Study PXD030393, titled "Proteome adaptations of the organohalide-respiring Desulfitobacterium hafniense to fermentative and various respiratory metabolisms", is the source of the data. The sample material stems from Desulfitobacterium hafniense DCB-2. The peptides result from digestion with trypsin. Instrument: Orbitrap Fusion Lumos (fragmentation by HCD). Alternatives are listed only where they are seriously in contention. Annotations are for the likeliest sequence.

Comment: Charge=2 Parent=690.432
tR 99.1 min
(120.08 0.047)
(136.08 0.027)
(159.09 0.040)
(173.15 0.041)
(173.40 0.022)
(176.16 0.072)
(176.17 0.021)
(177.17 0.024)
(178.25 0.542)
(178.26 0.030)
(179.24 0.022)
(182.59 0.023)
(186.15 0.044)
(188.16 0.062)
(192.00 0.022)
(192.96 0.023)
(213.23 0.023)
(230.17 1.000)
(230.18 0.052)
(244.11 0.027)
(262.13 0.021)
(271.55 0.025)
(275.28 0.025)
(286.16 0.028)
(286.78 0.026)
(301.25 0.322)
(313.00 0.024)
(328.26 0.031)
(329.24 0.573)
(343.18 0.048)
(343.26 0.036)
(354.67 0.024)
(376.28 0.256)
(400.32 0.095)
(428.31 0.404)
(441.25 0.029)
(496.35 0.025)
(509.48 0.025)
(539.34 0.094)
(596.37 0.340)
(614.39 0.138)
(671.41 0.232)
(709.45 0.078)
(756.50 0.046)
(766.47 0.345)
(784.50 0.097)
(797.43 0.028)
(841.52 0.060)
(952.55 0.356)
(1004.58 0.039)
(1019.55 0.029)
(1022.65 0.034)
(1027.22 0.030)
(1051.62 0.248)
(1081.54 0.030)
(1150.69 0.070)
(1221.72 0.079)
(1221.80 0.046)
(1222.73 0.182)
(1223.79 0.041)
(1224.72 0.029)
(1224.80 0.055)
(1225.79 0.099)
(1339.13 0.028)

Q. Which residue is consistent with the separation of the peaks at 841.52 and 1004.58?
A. gap=163.06; residue=tyrosine (Y); residue mass=163.06

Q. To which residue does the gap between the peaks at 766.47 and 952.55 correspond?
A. The spacing comes out at 186.08. That corresponds to tryptophan (W), residue mass 186.08.

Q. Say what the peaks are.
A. 376.28 is y1+, 539.34 is y2+, 596.37 is y3+, 709.45 is y4+, 766.47 is y5+, 952.55 is y6+, 1051.62 is y7+, 329.24 is b1+, 428.31 is b2+, 614.39 is b3+, 671.41 is b4+, 784.50 is b5+, 841.52 is b6+, 1004.58 is b7+, 301.25 is a1+, 400.32 is a2+, 756.50 is a5+, 244.11 is internal WG, 286.16 is internal VW, 343.18 is internal VWG, 136.08 is Y immonium, 159.09 is W immonium, 230.17 is cleaved tag

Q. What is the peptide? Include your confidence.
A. [TMT6plex]-VVWGIGYK[TMT6plex] (0.99)